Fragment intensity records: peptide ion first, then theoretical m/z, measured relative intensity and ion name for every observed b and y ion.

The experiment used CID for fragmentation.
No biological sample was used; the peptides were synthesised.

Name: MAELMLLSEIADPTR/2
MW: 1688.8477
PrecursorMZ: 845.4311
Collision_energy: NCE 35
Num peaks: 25
276.167 2 y2
332.127 1 b3
373.219 62 y3
445.212 2 b4
488.246 99 y4
559.283 29 y5
576.252 3 b5
672.367 21 y6
689.336 11 b6
744.392 2 y13^2
779.911 1 y14^2
801.410 18 y7
802.420 29 b7
888.442 34 y8
889.452 18 b8
1001.526 22 y9
1018.495 13 b9
1114.610 12 y10
1131.579 35 b10
1202.616 100 b11
1245.651 6 y11
1317.643 27 b12
1358.735 2 y12
1414.696 1 b13
1515.743 2 b14

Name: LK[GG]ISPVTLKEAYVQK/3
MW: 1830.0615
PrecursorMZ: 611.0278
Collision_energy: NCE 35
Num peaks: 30
235.160 1 b3^2
275.171 3 y2
356.229 16 b2
374.240 4 y3
427.261 2 b7^2
433.243 6 y7^2
469.313 12 b3
489.785 3 y8^2
537.303 7 y4
540.308 6 y9^2
547.850 2 b9^2
556.345 5 b4
589.843 2 y10^2
638.369 19 y11^2
647.890 6 b11^2
653.398 1 b5
681.885 27 y12^2
729.422 12 b12^2
737.383 30 y6
738.427 100 y13^2
752.466 7 b6
778.956 5 b13^2
842.985 12 b14^2
853.514 8 b7
859.496 13 y14^2
865.478 12 y7
966.598 10 b8
978.562 3 y8
1079.609 4 y9
1094.693 1 b9

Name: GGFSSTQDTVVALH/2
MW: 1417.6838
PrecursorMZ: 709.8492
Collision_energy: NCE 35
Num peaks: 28
262.119 6 b3
269.161 14 y2
340.198 81 y3
349.151 33 b4
436.183 15 b5
439.266 100 y4
441.738 2 y8^2
492.261 5 y9^2
535.777 4 y10^2
537.230 20 b6
538.335 48 y5
579.293 40 y11^2
639.382 36 y6
652.828 73 y12^2
665.289 69 b7
681.338 17 y13^2
754.409 92 y7
780.316 19 b8
881.364 19 b9
882.468 96 y8
980.432 50 b10
983.516 100 y9
1070.548 66 y10
1079.500 75 b11
1150.537 12 b12
1157.580 37 y11
1263.622 26 b13
1304.648 2 y12

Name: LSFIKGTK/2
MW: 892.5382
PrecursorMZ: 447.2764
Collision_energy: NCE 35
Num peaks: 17
147.113 7 y1
201.123 27 b2
248.160 2 y2
305.182 22 y3
323.700 2 b6^2
347.218 76 y6^2
348.192 31 b3
374.224 1 b7^2
390.734 94 y7^2
433.277 40 y4
461.276 7 b4
546.361 37 y5
589.371 3 b5
646.392 5 b6
693.429 100 y6
747.440 11 b7
780.461 40 y7

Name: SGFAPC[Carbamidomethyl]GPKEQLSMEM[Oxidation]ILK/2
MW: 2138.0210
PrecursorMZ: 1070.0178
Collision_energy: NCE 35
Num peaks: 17
780.399 6 y6
867.431 11 y7
888.938 100 y15^2
924.457 22 y16^2
940.423 17 b17^2
980.516 11 y8
996.965 11 b18^2
997.991 11 y17^2
1026.502 17 y18^2
1031.462 11 b10
1159.520 6 b11
1237.617 6 y10
1272.604 11 b12
1462.764 11 y12
1519.786 11 y13
1619.719 11 b15
1776.869 11 y15

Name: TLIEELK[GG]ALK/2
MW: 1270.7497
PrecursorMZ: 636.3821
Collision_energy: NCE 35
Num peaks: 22
215.139 19 b2
260.197 11 y2
328.223 13 b3
331.234 24 y3
343.732 3 y5^2
408.253 3 y6^2
457.266 10 b4
471.269 11 b7^2
472.774 14 y7^2
506.787 48 b8^2
529.316 100 y8^2
563.329 8 b9^2
573.372 37 y4
586.308 29 b5
686.456 22 y5
699.392 12 b6
815.499 31 y6
941.530 17 b7
944.541 59 y7
1012.567 18 b8
1057.625 43 y8
1125.651 71 b9

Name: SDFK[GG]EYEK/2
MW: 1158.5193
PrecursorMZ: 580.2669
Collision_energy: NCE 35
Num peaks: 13
203.066 3 b2
276.155 4 y2
350.135 4 b3
439.219 14 y3
479.237 100 y6^2
536.751 7 y7^2
568.261 23 y4
592.273 6 b4
721.315 7 b5
810.399 23 y5
884.378 5 b6
957.468 14 y6
1013.421 15 b7

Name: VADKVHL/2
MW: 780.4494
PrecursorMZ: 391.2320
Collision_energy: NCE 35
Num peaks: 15
132.102 4 y1
171.113 35 b2
248.666 3 y4^2
269.161 12 y2
286.140 8 b3
306.179 20 y5^2
325.685 44 b6^2
341.698 74 y6^2
368.229 27 y3
414.235 3 b4
496.324 16 y4
513.303 9 b5
611.351 100 y5
650.362 19 b6
682.388 43 y6

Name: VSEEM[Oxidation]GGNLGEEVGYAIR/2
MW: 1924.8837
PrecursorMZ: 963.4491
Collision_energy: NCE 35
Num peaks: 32
288.203 4 y2
359.240 23 y3
445.193 2 b4
522.303 13 y4
579.325 81 y5
592.228 4 b5
649.250 2 b6
667.839 1 y13^2
678.393 35 y6
706.271 2 b7
741.356 7 y14^2
805.878 10 y15^2
807.436 36 y7
820.314 10 b8
870.399 14 y16^2
913.915 10 y17^2
933.398 33 b9
936.479 19 y8
990.420 3 b10
993.500 100 y9
1106.584 32 y10
1119.462 11 b11
1220.627 13 y11
1248.505 13 b12
1277.648 12 y12
1334.670 31 y13
1347.573 29 b13
1404.595 5 b14
1481.705 9 y14
1567.658 16 b15
1638.695 6 b16
1751.779 9 b17

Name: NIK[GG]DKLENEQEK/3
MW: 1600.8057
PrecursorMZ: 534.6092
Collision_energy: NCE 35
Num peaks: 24
228.134 5 b2
276.155 3 y2
324.153 3 y5^2
357.201 7 b5^2
388.675 3 y6^2
404.214 8 y3
413.743 10 b6^2
445.217 13 y7^2
470.272 17 b3
478.264 14 b7^2
509.264 21 y8^2
566.778 65 y9^2
585.299 4 b4
599.807 10 b9^2
647.299 35 y5
663.836 10 b10^2
687.847 100 y10^2
713.394 10 b5
728.357 15 b11^2
744.389 38 y11^2
776.342 20 y6
826.478 4 b6
889.426 15 y7
955.521 3 b7

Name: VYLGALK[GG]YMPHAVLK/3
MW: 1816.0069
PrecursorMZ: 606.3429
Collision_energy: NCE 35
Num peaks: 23
260.197 1 y2
263.139 17 b2
332.711 3 y6^2
376.223 4 b3
398.231 2 y7^2
430.302 1 y4
433.245 1 b4
479.763 3 y8^2
504.282 2 b5
511.787 1 b8^2
567.361 1 y5
577.307 3 b9^2
617.366 2 b6
657.374 10 y10^2
664.414 10 y6
692.892 8 y11^2
694.363 3 b11^2
721.403 48 y12^2
777.945 100 y13^2
795.455 5 y7
835.958 2 b14^2
859.504 10 b7
958.518 3 y8

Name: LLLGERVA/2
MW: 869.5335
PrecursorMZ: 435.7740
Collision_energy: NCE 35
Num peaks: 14
227.175 48 b2
322.690 11 y6^2
340.259 13 b3
341.716 3 b6^2
345.224 2 y3
379.232 9 y7^2
391.250 15 b7^2
397.281 3 b4
474.267 4 y4
526.324 1 b5
531.289 40 y5
644.373 100 y6
682.425 2 b6
757.457 3 y7

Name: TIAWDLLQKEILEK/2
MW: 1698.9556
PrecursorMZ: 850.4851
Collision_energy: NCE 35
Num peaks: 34
276.155 7 y2
286.176 4 b3
389.239 15 y3
444.263 2 y7^2
472.255 4 b4
500.806 2 y8^2
502.324 16 y4
535.306 4 b9^2
557.348 11 y9^2
587.282 9 b5
599.827 11 b10^2
614.861 9 y10^2
631.366 13 y5
656.369 5 b11^2
700.366 11 b6
707.901 29 y11^2
712.911 4 b12^2
743.419 100 y12^2
759.461 22 y6
777.432 11 b13^2
799.961 16 y13^2
813.451 16 b7
887.520 24 y7
941.509 9 b8
1000.604 31 y8
1069.604 4 b9
1113.688 36 y9
1198.647 24 b10
1228.715 45 y10
1311.731 24 b11
1414.794 11 y11
1424.815 15 b12
1485.831 16 y12
1553.857 16 b13

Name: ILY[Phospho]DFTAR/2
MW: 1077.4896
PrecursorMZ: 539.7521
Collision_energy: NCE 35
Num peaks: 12
175.119 1 y1
227.175 14 b2
246.156 3 y2
347.204 6 y3
470.205 8 b3
483.210 39 y7^2
494.272 8 y4
585.232 5 b4
609.299 11 y5
732.300 1 b5
852.329 100 y6
965.413 11 y7